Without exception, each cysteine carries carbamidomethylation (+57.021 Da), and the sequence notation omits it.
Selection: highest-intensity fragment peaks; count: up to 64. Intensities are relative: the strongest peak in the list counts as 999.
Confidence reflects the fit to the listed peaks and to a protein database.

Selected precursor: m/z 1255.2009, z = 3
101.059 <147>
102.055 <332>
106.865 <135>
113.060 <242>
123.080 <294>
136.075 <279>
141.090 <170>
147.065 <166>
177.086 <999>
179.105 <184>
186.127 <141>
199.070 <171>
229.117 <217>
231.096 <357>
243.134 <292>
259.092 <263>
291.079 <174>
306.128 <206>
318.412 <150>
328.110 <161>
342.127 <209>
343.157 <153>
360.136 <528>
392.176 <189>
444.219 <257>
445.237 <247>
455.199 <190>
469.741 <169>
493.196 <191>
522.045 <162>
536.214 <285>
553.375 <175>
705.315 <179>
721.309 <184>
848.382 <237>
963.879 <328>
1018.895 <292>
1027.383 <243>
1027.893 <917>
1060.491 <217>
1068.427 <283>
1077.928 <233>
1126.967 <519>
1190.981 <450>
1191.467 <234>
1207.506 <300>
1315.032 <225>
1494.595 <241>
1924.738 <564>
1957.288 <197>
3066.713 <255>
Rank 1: ELYDFAQEHLM(ox)DDDEGEVVEYVDDLLETEESA (weak, 60%)
Observed mass: 3762.581 Da
Matched peaks:
- 102.055: a1
- 136.075: imm Y
- 177.086: y2
- 243.134: b2
- 306.128: y3
- 342.127: internal ETE-H2O
- 360.136: internal ETE
- 392.176: internal LYD
- 536.214: y5
- 721.309: b6-H2O
- 1027.383: b17^2+
- 1190.981: b20^2+
- 1924.738: b16

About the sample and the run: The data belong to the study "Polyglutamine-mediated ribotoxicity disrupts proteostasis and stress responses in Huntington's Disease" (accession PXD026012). Species in the dataset: Homo sapiens and Mus musculus. Experimental condition: method: HCD, Orbitrap MS/MS peak list (MaxQuant). Proteins were subjected to digestion with trypsin. Peaks come from MaxQuant's processed lists, in which most multiply charged fragments are given as 1+.